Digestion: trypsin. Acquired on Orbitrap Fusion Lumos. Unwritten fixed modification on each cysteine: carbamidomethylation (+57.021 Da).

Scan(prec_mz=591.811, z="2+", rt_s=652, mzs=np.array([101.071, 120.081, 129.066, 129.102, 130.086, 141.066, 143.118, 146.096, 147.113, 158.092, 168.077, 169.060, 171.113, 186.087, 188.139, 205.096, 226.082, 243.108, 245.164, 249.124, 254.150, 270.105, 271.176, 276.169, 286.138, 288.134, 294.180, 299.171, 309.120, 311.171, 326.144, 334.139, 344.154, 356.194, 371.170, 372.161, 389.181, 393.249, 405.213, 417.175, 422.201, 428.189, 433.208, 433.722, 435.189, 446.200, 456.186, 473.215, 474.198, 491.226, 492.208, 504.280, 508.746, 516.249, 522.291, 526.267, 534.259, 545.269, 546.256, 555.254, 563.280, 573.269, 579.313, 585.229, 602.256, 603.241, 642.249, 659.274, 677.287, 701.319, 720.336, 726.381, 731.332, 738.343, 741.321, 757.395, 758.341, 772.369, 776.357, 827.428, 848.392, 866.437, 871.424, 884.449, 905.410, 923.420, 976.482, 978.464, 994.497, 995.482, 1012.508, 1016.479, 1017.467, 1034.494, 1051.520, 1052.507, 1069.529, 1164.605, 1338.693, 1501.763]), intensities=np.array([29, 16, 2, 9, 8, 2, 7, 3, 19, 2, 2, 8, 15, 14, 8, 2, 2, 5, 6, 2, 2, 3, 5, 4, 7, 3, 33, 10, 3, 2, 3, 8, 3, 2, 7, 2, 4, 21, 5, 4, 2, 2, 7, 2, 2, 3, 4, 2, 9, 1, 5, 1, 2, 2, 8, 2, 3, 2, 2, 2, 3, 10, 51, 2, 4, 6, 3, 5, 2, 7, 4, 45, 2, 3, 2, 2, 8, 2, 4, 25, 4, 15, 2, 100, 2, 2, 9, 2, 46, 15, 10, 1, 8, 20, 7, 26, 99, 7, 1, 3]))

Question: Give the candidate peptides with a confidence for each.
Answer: IGQGTFGEVFK, 0.99

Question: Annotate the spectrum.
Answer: 101.071 -> imm Q, 120.081 -> imm F, 129.102 -> y(1)-H2O, 130.086 -> y(1)-NH3, 143.118 -> a(2), 147.113 -> y(1), 158.092 -> internal-GQ-CO, 171.113 -> b(2), 186.087 -> internal-GQ, 205.096 -> internal-FG, 243.108 -> internal-GQG, 249.124 -> internal-TF, 271.176 -> a(3), 276.169 -> y(2)-H2O, 286.138 -> internal-GEV, 294.180 -> y(2), 299.171 -> b(3), 334.139 -> internal-FGE, 344.154 -> internal-GQGT, 356.194 -> b(4), 393.249 -> y(3), 405.213 -> y(7)-H2O++, 433.208 -> internal-FGEV, 433.722 -> y(8)-H2O++, 435.189 -> internal-TFGE, 504.280 -> y(4)-H2O, 522.291 -> y(4), 526.267 -> y(10)-H2O++, 579.313 -> y(5), 726.381 -> y(6), 827.428 -> y(7), 866.437 -> y(8)-H2O, 871.424 -> b(9)-H2O, 884.449 -> y(8), 994.497 -> y(9)-H2O, 995.482 -> y(9)-NH3, 1012.508 -> y(9), 1051.520 -> y(10)-H2O, 1052.507 -> y(10)-NH3, 1069.529 -> y(10)

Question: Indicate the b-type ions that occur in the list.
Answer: b2, b3 and b4.

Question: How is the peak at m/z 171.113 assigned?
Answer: m/z 171.113 is assigned as b(2), that is, the first 2 residues (IG), charge 1+.

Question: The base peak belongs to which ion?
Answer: At m/z 884.449 the ion is y(8), which denotes the last 8 residues (GTFGEVFK), charge 1+.

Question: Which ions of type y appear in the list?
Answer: y1, y2, y3, y4, y5, y6, y7, y8, y9 and y10.